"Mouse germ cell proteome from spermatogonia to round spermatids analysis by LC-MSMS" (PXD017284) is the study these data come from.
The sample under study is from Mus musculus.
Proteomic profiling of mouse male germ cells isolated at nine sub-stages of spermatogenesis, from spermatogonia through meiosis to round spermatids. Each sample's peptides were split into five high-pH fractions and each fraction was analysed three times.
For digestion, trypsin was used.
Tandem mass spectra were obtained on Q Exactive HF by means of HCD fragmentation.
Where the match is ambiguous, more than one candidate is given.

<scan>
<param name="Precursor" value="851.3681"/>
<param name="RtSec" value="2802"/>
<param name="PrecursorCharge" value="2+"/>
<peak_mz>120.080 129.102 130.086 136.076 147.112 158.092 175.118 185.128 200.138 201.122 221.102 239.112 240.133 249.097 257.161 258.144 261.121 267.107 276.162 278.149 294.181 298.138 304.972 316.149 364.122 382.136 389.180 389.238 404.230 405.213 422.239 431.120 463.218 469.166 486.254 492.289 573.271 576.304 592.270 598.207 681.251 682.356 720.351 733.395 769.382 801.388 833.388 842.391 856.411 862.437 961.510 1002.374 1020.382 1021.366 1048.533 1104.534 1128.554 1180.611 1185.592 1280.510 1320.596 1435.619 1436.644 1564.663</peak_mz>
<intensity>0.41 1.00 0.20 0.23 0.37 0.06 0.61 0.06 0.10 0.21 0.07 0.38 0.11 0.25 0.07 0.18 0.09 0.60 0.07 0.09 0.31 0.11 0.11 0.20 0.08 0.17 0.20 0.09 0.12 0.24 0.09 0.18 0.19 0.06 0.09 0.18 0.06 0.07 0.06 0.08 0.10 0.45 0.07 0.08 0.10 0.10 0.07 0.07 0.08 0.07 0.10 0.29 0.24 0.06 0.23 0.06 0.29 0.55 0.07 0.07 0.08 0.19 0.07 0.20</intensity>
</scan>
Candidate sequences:
* HEDSETFSSPYQFK | very strong
Chemical formula: C76H104N18O27; Calculated monoisotopic mass: 1700.7318 Da; Bonds covered: 11 of 13; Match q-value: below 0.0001; Neutral mass: 1700.722 Da; Residues whose order the peaks leave open: T6-F7, P10-Y11
Fragment ions: [(120.08, "imm F"), (129.10, "y1-H2O"), (130.09, "y1-NH3"), (136.08, "imm Y"), (147.11, "y1"), (239.11, "a2"), (249.10, "b2-H2O"), (261.12, "internal PY"), (267.11, "b2"), (294.18, "y2"), (364.12, "b3-H2O"), (382.14, "b3"), (389.18, "internal PYQ"), (404.23, "y3-H2O"), (405.21, "y3-NH3"), (422.24, "y3"), (469.17, "b4"), (598.21, "b5"), (681.25, "b6-H2O"), (682.36, "y5"), (769.38, "y6"), (856.41, "y7"), (1002.37, "b9-H2O"), (1020.38, "b9"), (1104.53, "y9"), (1280.51, "b11"), (1320.60, "y11"), (1435.62, "y12"), (1564.66, "y13")]